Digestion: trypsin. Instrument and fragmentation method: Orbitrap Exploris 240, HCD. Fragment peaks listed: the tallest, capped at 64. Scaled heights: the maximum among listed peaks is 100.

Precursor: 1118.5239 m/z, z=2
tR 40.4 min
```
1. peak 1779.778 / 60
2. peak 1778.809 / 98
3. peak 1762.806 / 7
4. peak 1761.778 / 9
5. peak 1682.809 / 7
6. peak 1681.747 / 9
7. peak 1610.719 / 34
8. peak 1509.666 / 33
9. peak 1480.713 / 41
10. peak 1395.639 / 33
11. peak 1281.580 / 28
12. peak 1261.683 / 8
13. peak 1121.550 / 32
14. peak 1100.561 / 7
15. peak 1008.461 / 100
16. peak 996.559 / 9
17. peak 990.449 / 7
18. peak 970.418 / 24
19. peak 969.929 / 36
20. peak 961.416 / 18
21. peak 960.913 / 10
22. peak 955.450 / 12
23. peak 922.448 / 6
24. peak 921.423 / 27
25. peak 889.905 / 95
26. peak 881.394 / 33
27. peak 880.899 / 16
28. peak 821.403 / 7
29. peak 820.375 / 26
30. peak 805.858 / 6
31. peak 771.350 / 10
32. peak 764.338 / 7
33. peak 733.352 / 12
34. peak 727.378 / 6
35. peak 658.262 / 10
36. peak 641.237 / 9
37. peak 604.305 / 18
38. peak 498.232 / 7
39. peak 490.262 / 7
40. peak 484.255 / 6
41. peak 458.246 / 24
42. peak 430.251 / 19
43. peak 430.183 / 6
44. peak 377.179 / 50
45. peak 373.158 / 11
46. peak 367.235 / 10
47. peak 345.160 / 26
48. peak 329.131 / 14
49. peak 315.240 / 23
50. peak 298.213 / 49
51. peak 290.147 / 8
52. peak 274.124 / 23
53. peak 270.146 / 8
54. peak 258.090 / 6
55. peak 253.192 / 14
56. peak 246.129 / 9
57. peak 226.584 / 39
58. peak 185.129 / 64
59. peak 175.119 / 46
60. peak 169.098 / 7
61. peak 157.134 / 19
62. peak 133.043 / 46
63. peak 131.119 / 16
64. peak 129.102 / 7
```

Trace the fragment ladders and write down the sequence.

The neutral mass calculated from the precursor m/z 1118.5239 and charge 2+ is 2235.033 Da.

In the y series, reading runs from the C-terminus and begins at water plus a proton (19.018):
y1 175.119: +156.101 = R
y2 290.147: +115.028 = D
y3 377.179: +87.032 = S
y4 490.262: +113.083 = L/I
y5 604.305: +114.043 = N
y6 733.352: +129.047 = E
y7 820.375: +87.023 = S
y8 921.423: +101.048 = T
y9 1008.461: +87.038 = S
y10 1121.550: +113.089 = L/I
y11 1281.580: +160.030 = C(+57.02)
y12 1395.639: +114.059 = N
y13 1509.666: +114.027 = N
y14 1610.719: +101.053 = T
y15 1681.747: +71.028 = A
y16 1778.809: +97.062 = P
Last y -> MH+ (whole peptide): 457.23 = a gap (residues unknown)

Reading the b ions from the N-terminus, with a proton (1.007) as the start:
b2 185.129: +184.122 = possibly A + L/I (order not shown)
b3 298.213: +113.084 = L/I
b4 458.246: +160.033 = C(+57.02)
b 727.378: +269.132 = a gap (residues unknown)

That gives (184.122 Da)LC(cam)PATNNC(cam)LSTSENLSDR; these steps do not settle the rest. Mass does not tell L from I, so L stands for either.

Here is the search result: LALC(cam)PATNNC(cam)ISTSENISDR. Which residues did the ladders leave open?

Gap 184.122 -> LA (184.121)
Peptide mass: 2235.026 Da (calculated).

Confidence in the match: 0.99
Fragment matches: [(133.043, "imm. C(cam)"), (157.134, "a(2)"), (169.098, "internal PA"), (175.119, "y(1)"), (185.129, "b(2)"), (246.129, "internal LC(cam)-CO"), (258.090, "internal C(cam)P"), (270.146, "internal PAT"), (274.124, "internal LC(cam)"), (290.147, "y(2)"), (298.213, "b(3)"), (329.131, "internal C(cam)PA"), (345.160, "internal ALC(cam)"), (377.179, "y(3)"), (430.251, "a(4)"), (458.246, "b(4)"), (490.262, "y(4)"), (498.232, "internal PATNN"), (604.305, "y(5)"), (658.262, "internal PATNNC(cam)"), (727.378, "b(7)"), (733.352, "y(6)"), (805.858, "y(14)++"), (820.375, "y(7)"), (880.899, "y(16)-H2O++"), (881.394, "y(16)-NH3++"), (889.905, "y(16)++"), (921.423, "y(8)"), (960.913, "y(17)-H2O++"), (961.416, "y(17)-NH3++"), (969.929, "y(17)++"), (990.449, "y(9)-H2O"), (1008.461, "y(9)"), (1121.550, "y(10)"), (1281.580, "y(11)"), (1395.639, "y(12)"), (1509.666, "y(13)"), (1610.719, "y(14)"), (1681.747, "y(15)"), (1761.778, "y(16)-NH3"), (1778.809, "y(16)")]